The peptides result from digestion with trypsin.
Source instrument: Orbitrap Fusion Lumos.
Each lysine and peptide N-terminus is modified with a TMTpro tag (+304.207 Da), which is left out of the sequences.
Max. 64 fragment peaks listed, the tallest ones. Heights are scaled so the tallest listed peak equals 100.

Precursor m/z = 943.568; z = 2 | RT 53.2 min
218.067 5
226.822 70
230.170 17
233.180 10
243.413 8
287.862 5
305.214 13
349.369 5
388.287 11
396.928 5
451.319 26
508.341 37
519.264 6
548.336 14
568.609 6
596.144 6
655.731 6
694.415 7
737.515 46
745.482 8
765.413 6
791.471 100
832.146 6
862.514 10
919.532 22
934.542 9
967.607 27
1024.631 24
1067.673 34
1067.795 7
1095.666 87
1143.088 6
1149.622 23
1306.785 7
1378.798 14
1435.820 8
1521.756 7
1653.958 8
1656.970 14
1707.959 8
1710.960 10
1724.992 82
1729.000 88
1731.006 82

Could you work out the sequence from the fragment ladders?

Given a precursor m/z of 943.568 and a charge of 2+, the neutral mass equals 1885.121 Da.

y ladder, starting at 19.018 for water plus a proton, read from the C-terminus:
y1 451.319: +432.301 = K(+304.21)
y2 508.341: +57.022 = G
y3 694.415: +186.074 = W
y4 791.471: +97.056 = P
y5 862.514: +71.043 = A
y6 919.532: +57.018 = G
y8 1149.622: +230.090 = a gap that fits E + T, or M + V (order open)
Taking the last y ion from MH+ leaves 736.51 = K(+304.21) with the terminal +304.21

b ladder, starting at 1.007 for a proton, read from the N-terminus:
b1 737.515: +736.508 = K(+304.21) with the terminal +304.21
b3 967.607: +230.092 = a gap that fits E + T, or M + V (order open)
b4 1024.631: +57.024 = G
b5 1095.666: +71.035 = A
b7 1378.798: +283.132 = a gap that fits P + W (order open)
b8 1435.820: +57.022 = G
Interval from the last b ion to the full peptide (MH+ less H2O): 432.30 = K(+304.21)

From these steps alone: K[230.092 Da]GAPWGK.

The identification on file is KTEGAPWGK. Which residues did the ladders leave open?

230.092 = TE (calculated 230.090)
Whole peptide: calculated 1885.124 Da, measured 1885.121.

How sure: confident
Assigned peaks:
m/z 791.471: y4+
m/z 1095.666: b5+
m/z 737.515: b1+
m/z 508.341: y2+
m/z 1067.673: a5+
m/z 967.607: b3+
m/z 451.319: y1+
m/z 1024.631: b4+
m/z 1149.622: y8+
m/z 919.532: y6+
m/z 548.336: b5++
m/z 1378.798: b7+
m/z 305.214: whole tag
m/z 862.514: y5+
m/z 1435.820: b8+
m/z 694.415: y3+